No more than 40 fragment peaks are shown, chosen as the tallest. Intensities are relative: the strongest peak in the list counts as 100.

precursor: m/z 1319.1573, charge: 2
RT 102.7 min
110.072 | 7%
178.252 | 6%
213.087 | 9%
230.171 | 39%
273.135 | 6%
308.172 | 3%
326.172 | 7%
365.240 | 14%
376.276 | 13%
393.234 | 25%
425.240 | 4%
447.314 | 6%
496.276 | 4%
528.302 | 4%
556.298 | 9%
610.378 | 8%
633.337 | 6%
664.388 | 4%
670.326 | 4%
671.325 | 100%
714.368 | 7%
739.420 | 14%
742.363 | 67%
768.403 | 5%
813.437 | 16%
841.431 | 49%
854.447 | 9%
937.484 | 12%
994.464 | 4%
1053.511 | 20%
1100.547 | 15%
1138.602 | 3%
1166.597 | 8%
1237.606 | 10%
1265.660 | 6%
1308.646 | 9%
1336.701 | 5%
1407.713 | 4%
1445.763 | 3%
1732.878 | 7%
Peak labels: {"y1 +K(tmt)": 376.276, "y2 +A": 447.314, "y3 +Y": 610.378, "y4 +E": 739.420, "y5 +D": 854.447, "b1 +(tmt)-Y": 393.234, "b2 +Y": 556.298, "b3 +D": 671.325, "b4 +A": 742.363, "b5 +V": 841.431, "b7 +PD": 1053.511, "b8 +I": 1166.597, "b9 +V": 1265.660, "b10 +A": 1336.701, "y6-64": 937.484, "y7-64": 1100.547, "y8-64": 1237.606, "y9-64": 1308.646, "y10-64": 1407.713, "y13-64": 1732.878, "a1": 365.240, "a2": 528.302, "a4": 714.368, "a5": 813.437, "a8": 1138.602, "int. PD": 213.087, "int. VAH": 308.172, "int. PDI": 326.172, "int. VPDI": 425.240, "int. PDIVA": 496.276, "int. PDIVAH": 633.337, "H immonium": 110.072, "whole tag": 230.171}
Peptide matches:
  (tmt)-YYDAVPDIVAHYM(ox)DEYAK(tmt) (confidence 99%)
Modified residues: a TMT 6/10/11-plex tag on the N-terminus, oxidation on M13 and a TMT 6/10/11-plex tag on K18 | Formula: C116[13C]8H179N23[15N]2O36S | Intensity explained: 94% | Bond coverage: 14 of 17 | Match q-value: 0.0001 | From protein: Pyruvate:ferredoxin oxidoreductase (Dhaf_0054, B8FY18) | Protein's organism: Desulfitobacterium hafniense | Neutral mass: 2636.300 Da

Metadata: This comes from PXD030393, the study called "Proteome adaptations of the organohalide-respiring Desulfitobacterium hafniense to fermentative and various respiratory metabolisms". The sample derives from Desulfitobacterium hafniense DCB-2. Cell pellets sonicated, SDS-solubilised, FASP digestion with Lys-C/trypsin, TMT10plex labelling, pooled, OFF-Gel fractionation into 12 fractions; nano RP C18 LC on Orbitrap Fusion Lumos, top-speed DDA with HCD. Protein cleavage by trypsin. Peptides were fragmented with HCD and the spectra were recorded on Orbitrap Fusion Lumos.